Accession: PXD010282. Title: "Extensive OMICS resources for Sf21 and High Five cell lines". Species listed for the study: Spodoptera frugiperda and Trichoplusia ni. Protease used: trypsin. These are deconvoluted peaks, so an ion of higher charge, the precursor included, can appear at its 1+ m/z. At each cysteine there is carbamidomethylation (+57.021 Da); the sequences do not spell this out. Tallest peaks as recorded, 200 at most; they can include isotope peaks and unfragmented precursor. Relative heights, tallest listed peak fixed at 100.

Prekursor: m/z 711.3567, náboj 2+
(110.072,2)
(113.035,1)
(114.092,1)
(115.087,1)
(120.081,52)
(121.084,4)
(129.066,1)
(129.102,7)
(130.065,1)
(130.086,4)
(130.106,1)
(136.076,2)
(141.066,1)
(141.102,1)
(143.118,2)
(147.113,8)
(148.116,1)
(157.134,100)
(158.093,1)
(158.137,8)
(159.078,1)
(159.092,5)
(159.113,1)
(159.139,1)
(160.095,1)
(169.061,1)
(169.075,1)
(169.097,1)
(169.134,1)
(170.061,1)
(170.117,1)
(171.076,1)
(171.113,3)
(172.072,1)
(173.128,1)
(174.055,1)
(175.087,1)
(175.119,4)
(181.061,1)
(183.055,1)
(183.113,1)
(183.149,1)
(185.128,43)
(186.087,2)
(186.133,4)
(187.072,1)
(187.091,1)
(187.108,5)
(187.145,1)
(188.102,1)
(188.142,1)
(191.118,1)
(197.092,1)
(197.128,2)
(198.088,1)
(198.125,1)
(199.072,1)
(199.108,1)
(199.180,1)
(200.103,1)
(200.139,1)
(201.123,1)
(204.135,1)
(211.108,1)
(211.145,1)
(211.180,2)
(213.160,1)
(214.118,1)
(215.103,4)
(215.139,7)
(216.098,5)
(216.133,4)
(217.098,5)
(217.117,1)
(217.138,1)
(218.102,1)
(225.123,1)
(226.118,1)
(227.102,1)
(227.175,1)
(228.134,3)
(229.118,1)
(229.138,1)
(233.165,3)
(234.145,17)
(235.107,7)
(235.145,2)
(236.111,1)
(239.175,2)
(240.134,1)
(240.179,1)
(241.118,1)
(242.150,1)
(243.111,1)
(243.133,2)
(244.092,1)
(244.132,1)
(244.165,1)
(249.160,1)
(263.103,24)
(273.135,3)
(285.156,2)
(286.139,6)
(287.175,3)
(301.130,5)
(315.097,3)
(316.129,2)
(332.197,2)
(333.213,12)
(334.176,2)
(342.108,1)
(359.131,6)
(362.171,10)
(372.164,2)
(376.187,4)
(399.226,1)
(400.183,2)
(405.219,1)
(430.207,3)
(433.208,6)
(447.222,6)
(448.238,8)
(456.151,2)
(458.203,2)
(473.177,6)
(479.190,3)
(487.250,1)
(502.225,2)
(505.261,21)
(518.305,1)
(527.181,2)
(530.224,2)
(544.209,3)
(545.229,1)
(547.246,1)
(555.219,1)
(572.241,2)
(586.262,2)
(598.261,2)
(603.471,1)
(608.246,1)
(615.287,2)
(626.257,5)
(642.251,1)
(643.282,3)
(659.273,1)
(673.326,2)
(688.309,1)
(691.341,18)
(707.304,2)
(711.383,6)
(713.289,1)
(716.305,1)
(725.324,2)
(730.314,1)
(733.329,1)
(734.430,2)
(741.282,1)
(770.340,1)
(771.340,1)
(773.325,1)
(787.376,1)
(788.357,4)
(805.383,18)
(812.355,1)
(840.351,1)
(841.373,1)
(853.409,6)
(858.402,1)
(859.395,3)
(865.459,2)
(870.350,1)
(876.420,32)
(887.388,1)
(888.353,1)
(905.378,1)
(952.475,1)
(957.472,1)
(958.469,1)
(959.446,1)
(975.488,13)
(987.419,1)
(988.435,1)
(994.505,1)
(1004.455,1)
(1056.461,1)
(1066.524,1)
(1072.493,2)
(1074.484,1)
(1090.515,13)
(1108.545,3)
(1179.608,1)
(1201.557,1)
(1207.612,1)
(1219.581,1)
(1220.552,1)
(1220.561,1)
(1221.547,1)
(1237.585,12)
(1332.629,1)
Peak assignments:
mz,ion
147.113,y1
234.145,y2
333.213,y3
448.238,y4
505.261,y5
691.341,y6
805.383,y7
876.420,y8
975.488,y9
1090.515,y10
1237.585,y11
185.128,b2
332.197,b3
447.222,b4
129.102,y1-H2O
130.086,y1-NH3
216.133,y2-H2O
217.117,y2-NH3
487.250,y5-H2O
673.326,y6-H2O
787.376,y7-H2O
788.357,y7-NH3
858.402,y8-H2O
859.395,y8-NH3
957.472,y9-H2O
958.469,y9-NH3
1219.581,y11-H2O
1220.561,y11-NH3
157.134,a2
143.118,int(VA-CO)
158.093,int(AN-CO)
159.113,int(VS-CO)
169.097,int(VS-H2O)
171.113,int(VA)
186.087,int(AN)
187.108,int(VS)
215.103,int(DV)
235.107,int(FD-CO)
263.103,int(FD)
273.135,int(NW-CO)
285.156,int(VAN)
286.139,int(DVA)
301.130,int(NW)
362.171,int(FDV)
372.164,int(ANW)
376.187,int(IFD)
400.183,int(DVAN)
433.208,int(FDVA)
458.203,int(WGDV)
473.177,int(NWGD)
120.081,imm. F
159.092,imm. W
121.084,imm. F M+1
130.106,y1-H2O M+1
148.116,y1 M+1
158.137,a2 M+1
160.095,imm. W M+1
186.133,b2 M+1
187.091,int(AN) M+1
217.138,y2-H2O M+1
236.111,int(FD-CO) M+1
Peptide candidates:
1. AIFDVANWGDVSK | almost certain, 99%
Mods: none
Mass error: +0.1 ppm
Bonds covered: 11 of 12
Observed mass: 1420.699 Da